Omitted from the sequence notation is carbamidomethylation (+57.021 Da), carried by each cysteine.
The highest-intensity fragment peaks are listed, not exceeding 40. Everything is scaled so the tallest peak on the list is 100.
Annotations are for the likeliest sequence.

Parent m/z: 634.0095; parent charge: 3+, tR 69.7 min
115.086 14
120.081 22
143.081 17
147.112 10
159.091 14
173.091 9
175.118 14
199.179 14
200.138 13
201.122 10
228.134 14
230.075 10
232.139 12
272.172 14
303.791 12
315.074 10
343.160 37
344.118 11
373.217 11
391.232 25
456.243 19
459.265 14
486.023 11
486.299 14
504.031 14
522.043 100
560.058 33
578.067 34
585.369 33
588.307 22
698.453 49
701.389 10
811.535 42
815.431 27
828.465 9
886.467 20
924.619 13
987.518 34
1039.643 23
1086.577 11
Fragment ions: [(175.118, "y1"), (232.139, "y2"), (459.265, "y4"), (588.307, "y5"), (701.389, "y6"), (815.431, "y7"), (886.467, "y8"), (987.518, "y9"), (1086.577, "y10"), (143.081, "b2"), (115.086, "a2")]
What it could be:
* AADTTLLQVTANLEQVGR | 99%
PTMs: none
Elemental formula: C80H138N24O29
Calculated mass: 1899.0062 Da
Precursor mass error: +0.3 ppm
Bond coverage: 10 of 17
Observed mass: 1899.007 Da
Cleavage: one end was not made by the enzyme
Order not shown by the fragments: D3-Q8, Q15-V16

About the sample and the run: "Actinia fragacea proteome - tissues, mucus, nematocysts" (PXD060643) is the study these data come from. Taxon: Actinia fragacea. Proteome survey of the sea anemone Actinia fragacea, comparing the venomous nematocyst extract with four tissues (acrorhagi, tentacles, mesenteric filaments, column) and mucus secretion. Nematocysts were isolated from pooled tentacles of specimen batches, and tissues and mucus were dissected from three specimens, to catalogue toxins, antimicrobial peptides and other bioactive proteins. Experimental condition: extract: SDT buffer protein extract, trypsin digest. The digesting enzyme was trypsin. Instrument = Q Exactive HF; fragmentation = HCD.